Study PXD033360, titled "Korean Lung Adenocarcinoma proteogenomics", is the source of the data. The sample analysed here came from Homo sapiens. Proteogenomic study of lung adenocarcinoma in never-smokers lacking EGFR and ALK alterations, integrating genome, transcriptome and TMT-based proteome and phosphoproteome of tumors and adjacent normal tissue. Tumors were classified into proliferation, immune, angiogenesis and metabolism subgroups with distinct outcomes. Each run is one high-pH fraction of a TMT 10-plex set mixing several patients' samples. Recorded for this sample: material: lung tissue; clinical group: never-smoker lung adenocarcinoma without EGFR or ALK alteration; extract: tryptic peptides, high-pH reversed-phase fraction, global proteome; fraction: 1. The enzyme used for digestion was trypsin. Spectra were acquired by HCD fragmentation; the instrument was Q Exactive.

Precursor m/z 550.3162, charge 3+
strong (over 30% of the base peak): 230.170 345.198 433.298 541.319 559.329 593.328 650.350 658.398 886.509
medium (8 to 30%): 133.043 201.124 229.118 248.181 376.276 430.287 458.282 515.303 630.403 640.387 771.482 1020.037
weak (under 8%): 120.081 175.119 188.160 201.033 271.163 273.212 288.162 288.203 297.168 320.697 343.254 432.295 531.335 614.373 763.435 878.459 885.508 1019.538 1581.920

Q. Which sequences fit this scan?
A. [TMT6plex]-DITVLDLGC[Carbamidomethyl]GK[TMT6plex]
Probability: 0.99

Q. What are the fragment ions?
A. 133.043 = immonium C(cam); 201.124 = int. TV; 229.118 = int. LD; 230.170 = cleaved tag; 297.168 = y(3)^2+; 345.198 = b(1); 376.276 = y(1); 430.287 = a(2); 433.298 = y(2); 458.282 = b(2); 531.335 = a(3); 541.319 = b(3)-18; 559.329 = b(3); 593.328 = y(3); 630.403 = a(4); 640.387 = b(4)-18; 650.350 = y(4); 658.398 = b(4); 763.435 = y(5); 771.482 = b(5); 878.459 = y(6); 886.509 = b(6)

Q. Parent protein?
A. mRNA cap guanine-N(7) methyltransferase (RNMT, O43148), residues 198 to 208.

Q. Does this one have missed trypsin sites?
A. Zero missed sites.

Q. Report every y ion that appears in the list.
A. y1, y2, y3, y4, y5 and y6.

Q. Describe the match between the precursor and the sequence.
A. The error is -0.2 ppm relative to the theoretical m/z of 550.3163.